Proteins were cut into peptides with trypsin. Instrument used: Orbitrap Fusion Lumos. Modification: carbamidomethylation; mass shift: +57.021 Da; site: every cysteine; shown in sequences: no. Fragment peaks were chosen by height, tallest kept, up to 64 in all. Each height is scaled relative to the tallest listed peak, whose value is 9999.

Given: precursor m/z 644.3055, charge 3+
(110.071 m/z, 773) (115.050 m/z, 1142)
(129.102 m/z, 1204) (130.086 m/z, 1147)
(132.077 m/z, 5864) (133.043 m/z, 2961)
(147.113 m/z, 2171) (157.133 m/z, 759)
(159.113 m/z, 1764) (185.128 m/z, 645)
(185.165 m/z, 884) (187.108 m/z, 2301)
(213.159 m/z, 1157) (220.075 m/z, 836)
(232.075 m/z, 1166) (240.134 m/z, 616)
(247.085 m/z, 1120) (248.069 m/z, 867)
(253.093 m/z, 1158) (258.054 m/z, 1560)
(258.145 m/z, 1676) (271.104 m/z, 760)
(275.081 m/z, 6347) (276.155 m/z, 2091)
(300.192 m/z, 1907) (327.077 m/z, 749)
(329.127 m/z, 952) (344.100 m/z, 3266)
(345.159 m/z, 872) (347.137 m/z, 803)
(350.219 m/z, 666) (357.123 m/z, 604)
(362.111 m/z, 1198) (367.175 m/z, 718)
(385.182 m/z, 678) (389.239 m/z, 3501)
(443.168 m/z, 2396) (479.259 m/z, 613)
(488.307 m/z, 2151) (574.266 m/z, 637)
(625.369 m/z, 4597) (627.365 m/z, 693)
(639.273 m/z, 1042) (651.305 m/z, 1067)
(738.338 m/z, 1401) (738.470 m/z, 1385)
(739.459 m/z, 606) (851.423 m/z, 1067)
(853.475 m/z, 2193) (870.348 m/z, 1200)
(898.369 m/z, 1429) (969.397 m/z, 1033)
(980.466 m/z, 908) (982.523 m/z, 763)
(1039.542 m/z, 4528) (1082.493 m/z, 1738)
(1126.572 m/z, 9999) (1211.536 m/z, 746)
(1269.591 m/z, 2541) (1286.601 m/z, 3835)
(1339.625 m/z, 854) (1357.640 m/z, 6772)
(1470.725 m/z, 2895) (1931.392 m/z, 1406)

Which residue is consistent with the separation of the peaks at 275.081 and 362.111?
The spacing of 87.030 matches serine (S), whose residue mass is 87.032.

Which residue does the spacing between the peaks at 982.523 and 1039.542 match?
Gap of 57.019 observed, consistent with residue mass 57.021 for glycine (G).

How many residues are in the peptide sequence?
Residue count: 17.

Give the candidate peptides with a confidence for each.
{"NCSVLACSGEDIHVIEK": "99%"}

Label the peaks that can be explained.
147.11 (y1), 276.16 (y2), 389.24 (y3), 488.31 (y4), 625.37 (y5), 853.48 (y7), 982.52 (y8), 1039.54 (y9), 1126.57 (y10), 1286.60 (y11), 1357.64 (y12), 1470.73 (y13), 275.08 (b2), 362.11 (b3), 574.27 (b5), 129.10 (y1-H2O), 130.09 (y1-NH3), 258.15 (y2-H2O), 1339.63 (y12-H2O), 258.05 (b2-NH3), 344.10 (b3-H2O), 443.17 (b4-H2O), 247.09 (a2), 157.13 (internal LA-CO), 159.11 (internal SV-CO), 185.13 (internal LA), 185.17 (internal VL-CO), 187.11 (internal SV), 213.16 (internal VL), 220.08 (internal CS-CO), 232.08 (internal AC), 248.07 (internal CS), 300.19 (internal SVL), 329.13 (internal CSV-H2O), 345.16 (internal LAC), 347.14 (internal CSV), 350.22 (internal IHV), 479.26 (internal HVIE), 110.07 (immonium H), 133.04 (immonium C(cam))

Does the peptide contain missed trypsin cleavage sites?
None present.

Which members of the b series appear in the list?
b2, b3 and b5.